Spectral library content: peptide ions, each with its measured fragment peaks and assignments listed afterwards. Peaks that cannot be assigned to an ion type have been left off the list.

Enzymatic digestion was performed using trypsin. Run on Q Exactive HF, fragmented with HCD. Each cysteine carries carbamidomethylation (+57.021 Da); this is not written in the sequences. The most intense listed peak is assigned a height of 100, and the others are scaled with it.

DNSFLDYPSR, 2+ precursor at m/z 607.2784
86.097	100	L/I immonium
120.080	29	F immonium
136.075	24	Y immonium
175.118	27	y1
201.121	12	int(LD-CO)
202.082	11	a2
207.112	10	int(SF-CO)
213.051	12	b2-NH3
229.118	9	int(LD)
230.077	39	b2
235.109	10	int(SF)
299.098	26	b3-H2O
317.107	17	b3
359.204	26	y3
446.160	8	b4-H2O
522.265	72	y4
637.297	58	y5
750.376	65	y6
897.448	25	y7
984.487	38	y8
Assignment confidence: 0.99